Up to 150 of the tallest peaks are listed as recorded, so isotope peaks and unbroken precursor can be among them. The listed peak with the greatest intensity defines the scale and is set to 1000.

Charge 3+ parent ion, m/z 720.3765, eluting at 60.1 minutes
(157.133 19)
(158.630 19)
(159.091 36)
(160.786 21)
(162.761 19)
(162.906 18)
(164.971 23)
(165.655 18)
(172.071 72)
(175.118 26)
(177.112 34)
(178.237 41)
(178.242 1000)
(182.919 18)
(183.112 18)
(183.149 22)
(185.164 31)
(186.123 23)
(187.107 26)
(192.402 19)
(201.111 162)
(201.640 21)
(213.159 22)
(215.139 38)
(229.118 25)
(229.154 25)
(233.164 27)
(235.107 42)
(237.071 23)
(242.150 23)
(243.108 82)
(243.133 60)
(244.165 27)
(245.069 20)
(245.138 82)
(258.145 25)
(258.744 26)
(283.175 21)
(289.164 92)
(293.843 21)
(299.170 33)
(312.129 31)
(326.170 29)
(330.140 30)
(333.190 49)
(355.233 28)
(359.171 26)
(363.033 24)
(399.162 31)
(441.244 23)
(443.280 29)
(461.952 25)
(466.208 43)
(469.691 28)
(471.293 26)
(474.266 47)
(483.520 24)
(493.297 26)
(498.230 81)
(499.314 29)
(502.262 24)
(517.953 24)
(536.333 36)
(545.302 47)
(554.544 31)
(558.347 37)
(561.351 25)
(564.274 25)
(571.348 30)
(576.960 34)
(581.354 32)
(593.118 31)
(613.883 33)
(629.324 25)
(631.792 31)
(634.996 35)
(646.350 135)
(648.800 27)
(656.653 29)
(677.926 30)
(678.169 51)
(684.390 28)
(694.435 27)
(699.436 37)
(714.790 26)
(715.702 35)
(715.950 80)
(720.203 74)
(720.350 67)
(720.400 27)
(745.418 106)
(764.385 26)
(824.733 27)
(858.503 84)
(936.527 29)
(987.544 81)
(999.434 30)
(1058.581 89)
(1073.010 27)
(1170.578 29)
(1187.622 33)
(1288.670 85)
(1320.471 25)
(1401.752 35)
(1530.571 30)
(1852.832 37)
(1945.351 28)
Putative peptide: [Carbamyl]-GAASSVLELTEAELVTAEAVR
Certainty: fairly confident
Not ruled out: -
Modified residues: carbamylation on the N-terminus
Molecular formula: C91H155N25O35
Calculated monoisotopic mass: 2158.1117 Da
Share of listed intensity explained: 22%
Backbone bonds with an ion: 15 of 20
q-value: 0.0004
Source protein: Cytosolic 10-formyltetrahydrofolate dehydrogenase (ALDH1L1, O75891)
Observed mass: 2158.108 Da
What each peak is: b2 (172.071) | y1 (175.118) | b3 (243.108) | b4-H2O (312.129) | b4 (330.140) | b5-H2O (399.162) | y4 (474.266) | b6-H2O (498.230) | y5 (545.302) | b7 (629.324) | y6 (646.350) | y7 (745.418) | y8 (858.503) | y9 (987.544) | y10 (1058.581) | y11 (1187.622) | y12 (1288.670) | y13 (1401.752)

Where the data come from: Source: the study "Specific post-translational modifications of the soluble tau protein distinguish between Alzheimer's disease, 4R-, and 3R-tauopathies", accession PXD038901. Source organism: Homo sapiens. Proteins were subjected to digestion with trypsin. The fragmentation method was HCD, and the measurements were made on Orbitrap Fusion Lumos.